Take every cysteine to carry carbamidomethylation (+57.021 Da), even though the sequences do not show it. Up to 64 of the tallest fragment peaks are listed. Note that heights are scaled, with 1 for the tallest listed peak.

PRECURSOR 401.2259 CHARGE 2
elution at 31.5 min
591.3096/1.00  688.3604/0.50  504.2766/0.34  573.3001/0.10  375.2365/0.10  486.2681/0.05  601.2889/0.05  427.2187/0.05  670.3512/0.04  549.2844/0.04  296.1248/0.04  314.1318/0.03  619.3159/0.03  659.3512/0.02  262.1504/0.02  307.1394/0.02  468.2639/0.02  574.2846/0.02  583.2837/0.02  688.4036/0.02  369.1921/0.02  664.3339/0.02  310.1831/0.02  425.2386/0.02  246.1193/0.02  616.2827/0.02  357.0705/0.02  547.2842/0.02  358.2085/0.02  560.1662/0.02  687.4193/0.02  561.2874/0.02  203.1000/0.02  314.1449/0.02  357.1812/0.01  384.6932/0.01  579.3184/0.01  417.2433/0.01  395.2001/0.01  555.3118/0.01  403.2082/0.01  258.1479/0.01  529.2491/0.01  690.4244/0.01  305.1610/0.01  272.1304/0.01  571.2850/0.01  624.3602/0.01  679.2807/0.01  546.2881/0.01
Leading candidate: LPSELSR
Posterior probability: 0.99
Modifications: none
Formula: C34H60N10O12
Error: -2.5 ppm
Share of listed intensity explained: 78%
Backbone bonds with an ion: 5 of 6
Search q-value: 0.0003
Protein match: Tetratricopeptide repeat family protein (CCNA_00141, A0A0H3C4K3)
Location: 153-159
Peptide ends: one end was not made by the enzyme
Stretches of unproven order: S6-R7
Fragment annotation:
591.3096/1.00 [y(5)]  688.3604/0.50 [y(6)]  504.2766/0.34 [y(4)]  573.3001/0.10 [y(5)-H2O]  375.2365/0.10 [y(3)]  486.2681/0.05 [y(4)-H2O]  601.2889/0.05 [none]  427.2187/0.05 [b(4)]  670.3512/0.04 [y(6)-H2O]  549.2844/0.04 [none]  296.1248/0.04 [internal PSE-H2O]  314.1318/0.03 [internal PSE]  619.3159/0.03 [none]  659.3512/0.02 [none]  262.1504/0.02 [y(2)]  307.1394/0.02 [none]  468.2639/0.02 [none]  574.2846/0.02 [y(5)-NH3]  583.2837/0.02 [none]  688.4036/0.02 [none]  369.1921/0.02 [none]  664.3339/0.02 [none]  310.1831/0.02 [none]  425.2386/0.02 [none]  246.1193/0.02 [none]  616.2827/0.02 [none]  357.0705/0.02 [none]  547.2842/0.02 [none]  358.2085/0.02 [y(3)-NH3]  560.1662/0.02 [none]  687.4193/0.02 [none]  561.2874/0.02 [none]  203.1000/0.02 [none]  314.1449/0.02 [none]  357.1812/0.01 [none]  384.6932/0.01 [none]  579.3184/0.01 [none]  417.2433/0.01 [none]  395.2001/0.01 [none]  555.3118/0.01 [none]  403.2082/0.01 [none]  258.1479/0.01 [none]  529.2491/0.01 [none]  690.4244/0.01 [none]  305.1610/0.01 [none]  272.1304/0.01 [none]  571.2850/0.01 [none]  624.3602/0.01 [none]  679.2807/0.01 [none]  546.2881/0.01 [none]

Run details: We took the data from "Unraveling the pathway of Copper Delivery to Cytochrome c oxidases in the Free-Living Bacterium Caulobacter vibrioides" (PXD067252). The analysed material came from Caulobacter vibrioides NA1000. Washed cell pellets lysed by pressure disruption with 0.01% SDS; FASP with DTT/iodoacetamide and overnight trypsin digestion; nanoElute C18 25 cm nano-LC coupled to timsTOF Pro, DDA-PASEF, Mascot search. Protein digestion was performed with trypsin. The mass spectrometer used for acquisition was timsTOF Pro.